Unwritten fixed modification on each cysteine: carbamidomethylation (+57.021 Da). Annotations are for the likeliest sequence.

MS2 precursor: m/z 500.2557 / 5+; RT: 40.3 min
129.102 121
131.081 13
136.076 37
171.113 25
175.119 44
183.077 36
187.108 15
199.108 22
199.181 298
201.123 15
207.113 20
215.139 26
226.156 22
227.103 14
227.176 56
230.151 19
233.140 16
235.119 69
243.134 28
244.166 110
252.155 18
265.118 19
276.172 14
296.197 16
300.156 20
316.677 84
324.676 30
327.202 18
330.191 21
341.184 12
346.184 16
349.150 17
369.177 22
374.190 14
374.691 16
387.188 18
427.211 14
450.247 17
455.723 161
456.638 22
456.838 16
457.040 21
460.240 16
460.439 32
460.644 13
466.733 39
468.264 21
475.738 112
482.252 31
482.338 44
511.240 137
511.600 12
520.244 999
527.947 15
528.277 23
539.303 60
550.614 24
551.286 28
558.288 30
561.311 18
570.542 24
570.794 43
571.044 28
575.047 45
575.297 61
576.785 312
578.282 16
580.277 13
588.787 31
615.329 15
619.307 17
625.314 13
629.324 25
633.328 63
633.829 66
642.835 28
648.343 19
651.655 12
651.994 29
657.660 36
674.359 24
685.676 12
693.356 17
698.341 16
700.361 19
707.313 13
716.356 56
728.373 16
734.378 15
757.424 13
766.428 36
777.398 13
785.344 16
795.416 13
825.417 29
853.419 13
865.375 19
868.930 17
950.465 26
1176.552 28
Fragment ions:
244.166 → y2
187.108 → y3^2+
558.288 → y5
629.324 → y6
716.356 → y7
853.419 → y8
427.211 → y8^2+
950.465 → y9
475.738 → y9^2+
1176.552 → y11
588.787 → y11^2+
825.417 → y15^2+
550.614 → y15^3+
868.930 → y16^2+
625.314 → y17^3+
657.660 → y18^3+
700.361 → y19^3+
460.240 → y21^5+
129.102 → y1-H2O
226.156 → y2-H2O
698.341 → y7-H2O
466.733 → y9-H2O^2+
580.277 → y11-NH3^2+
183.077 → b2-H2O
460.439 → y21^5+ iso1
460.644 → y21^5+ iso2
Peptide: [Acetyl]-SAPTKPHSPTFKPEPHSAANEPK (very strong, 99%)
Calculated mass: 2496.2397 Da
Error: +1.0 ppm
Matched intensity: 20%
Cleavages seen: 14 of 22
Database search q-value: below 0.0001
Organism: Mycobacterium tuberculosis
Measured neutral mass: 2496.242 Da
Residues the ladder does not order: S1-A2, P3-T4, P9-K12, P13-E14, A19-N20, P22-K23

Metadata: Sample from Mycobacterium tuberculosis H37Rv. Digestion of the proteins employed trypsin. Acquisition was done on Orbitrap Eclipse.